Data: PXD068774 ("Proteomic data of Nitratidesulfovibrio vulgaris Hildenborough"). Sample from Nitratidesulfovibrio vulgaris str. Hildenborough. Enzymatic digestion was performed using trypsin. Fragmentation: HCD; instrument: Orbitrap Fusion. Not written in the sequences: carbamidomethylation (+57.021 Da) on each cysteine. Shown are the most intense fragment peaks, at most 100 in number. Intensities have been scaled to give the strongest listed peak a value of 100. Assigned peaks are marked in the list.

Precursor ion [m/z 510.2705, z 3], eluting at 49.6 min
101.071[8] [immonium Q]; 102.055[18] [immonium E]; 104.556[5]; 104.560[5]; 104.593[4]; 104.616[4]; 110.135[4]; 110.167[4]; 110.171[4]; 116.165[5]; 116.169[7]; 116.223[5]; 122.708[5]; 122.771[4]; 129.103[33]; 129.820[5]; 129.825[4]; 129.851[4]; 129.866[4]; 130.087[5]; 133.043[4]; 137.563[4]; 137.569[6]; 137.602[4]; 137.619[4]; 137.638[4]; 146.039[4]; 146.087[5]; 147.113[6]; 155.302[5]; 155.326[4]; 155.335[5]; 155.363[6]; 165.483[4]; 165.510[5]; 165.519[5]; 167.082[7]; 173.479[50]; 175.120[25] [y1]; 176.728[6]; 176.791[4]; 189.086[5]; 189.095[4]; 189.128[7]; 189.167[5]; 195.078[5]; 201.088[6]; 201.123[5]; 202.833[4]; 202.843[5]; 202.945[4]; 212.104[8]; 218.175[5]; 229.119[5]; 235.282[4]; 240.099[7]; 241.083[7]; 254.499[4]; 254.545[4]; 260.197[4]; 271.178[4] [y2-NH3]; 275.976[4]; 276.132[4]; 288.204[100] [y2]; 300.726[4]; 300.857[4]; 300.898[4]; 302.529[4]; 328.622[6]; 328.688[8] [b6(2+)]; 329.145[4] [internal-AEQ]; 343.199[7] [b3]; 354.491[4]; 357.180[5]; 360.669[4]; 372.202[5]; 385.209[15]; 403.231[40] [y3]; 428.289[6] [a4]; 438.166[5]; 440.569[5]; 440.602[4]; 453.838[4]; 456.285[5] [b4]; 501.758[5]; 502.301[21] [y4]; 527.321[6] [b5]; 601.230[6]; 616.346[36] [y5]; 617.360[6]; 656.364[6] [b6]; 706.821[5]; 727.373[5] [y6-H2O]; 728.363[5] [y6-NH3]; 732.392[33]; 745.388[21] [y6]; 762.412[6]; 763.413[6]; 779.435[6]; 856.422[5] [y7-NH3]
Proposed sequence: VKDIAEQENVDIR (almost certain, 99%)
Mods: none
Calculated mass: 1527.7893 Da
Precursor error: +0.3 ppm
Backbone bonds with an ion: 10 of 12
Protein match: Translation initiation factor IF-2 (infB, Q72ER1)
Protein positions: 944-956
Species: Nitratidesulfovibrio vulgaris
Residues whose order the peaks leave open: V1-D3